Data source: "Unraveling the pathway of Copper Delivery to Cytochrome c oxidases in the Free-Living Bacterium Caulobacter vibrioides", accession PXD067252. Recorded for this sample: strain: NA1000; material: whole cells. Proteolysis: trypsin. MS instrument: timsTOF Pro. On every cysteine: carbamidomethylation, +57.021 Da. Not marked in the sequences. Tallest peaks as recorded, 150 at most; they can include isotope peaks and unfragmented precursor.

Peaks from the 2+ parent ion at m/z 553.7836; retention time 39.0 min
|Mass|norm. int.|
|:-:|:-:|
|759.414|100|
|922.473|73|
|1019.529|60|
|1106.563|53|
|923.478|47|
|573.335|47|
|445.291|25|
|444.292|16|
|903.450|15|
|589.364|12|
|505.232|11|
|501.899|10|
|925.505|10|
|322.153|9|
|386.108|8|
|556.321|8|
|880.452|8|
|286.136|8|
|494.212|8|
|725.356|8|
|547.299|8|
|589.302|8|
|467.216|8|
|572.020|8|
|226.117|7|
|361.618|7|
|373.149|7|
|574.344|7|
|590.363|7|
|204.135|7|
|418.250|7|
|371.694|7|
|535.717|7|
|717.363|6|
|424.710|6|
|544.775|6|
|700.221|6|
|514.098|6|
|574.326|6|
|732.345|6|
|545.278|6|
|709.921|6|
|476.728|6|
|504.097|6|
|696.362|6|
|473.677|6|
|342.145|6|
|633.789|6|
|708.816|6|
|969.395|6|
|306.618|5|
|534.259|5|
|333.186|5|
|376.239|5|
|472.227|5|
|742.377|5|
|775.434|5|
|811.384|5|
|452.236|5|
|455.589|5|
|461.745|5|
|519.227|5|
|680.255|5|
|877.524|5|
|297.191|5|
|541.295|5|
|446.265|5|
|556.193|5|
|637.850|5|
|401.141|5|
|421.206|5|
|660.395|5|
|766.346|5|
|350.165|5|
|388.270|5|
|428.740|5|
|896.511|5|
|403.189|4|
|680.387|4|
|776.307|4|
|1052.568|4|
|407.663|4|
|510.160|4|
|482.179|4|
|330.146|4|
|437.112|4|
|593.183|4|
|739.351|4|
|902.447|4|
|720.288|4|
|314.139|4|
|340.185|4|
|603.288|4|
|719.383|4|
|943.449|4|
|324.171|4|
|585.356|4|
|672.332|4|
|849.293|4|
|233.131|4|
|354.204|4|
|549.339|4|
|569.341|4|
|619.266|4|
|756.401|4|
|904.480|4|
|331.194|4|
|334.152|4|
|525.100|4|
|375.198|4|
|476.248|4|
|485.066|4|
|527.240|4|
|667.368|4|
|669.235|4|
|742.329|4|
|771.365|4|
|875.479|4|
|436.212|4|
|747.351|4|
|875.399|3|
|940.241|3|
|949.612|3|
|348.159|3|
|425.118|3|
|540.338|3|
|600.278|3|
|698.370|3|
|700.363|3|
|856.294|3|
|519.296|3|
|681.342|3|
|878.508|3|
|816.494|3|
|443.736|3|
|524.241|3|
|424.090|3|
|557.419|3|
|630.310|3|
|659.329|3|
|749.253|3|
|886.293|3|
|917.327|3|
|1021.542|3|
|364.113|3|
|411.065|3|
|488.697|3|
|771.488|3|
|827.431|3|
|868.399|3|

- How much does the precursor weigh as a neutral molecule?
  1105.553 Da [(m/z − 1.00728) × 2].

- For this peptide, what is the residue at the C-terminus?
  R, arginine.

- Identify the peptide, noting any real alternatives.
  1. SPYWEGVLR [near certain, 99%]

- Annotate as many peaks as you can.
  y6 759.414; y7 922.473; y8 1019.529; parent 1106.563; y7 13C 923.478; y5 573.335; y4 444.292; WEG internal 373.149; y6-NH3(2+) 371.694; parent-H2O(2+) 544.775; parent-H2O(2+) 13C 545.278; y7(2+) 461.745; b3-H2O 330.146; b3 348.159

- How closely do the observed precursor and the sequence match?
  Calculated m/z: 553.7851; error: -2.7 ppm.

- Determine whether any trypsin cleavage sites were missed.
  None were missed.

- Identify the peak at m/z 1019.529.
  Ion y8 is the peak at m/z 1019.529: the last 8 residues (PYWEGVLR), charge 1+.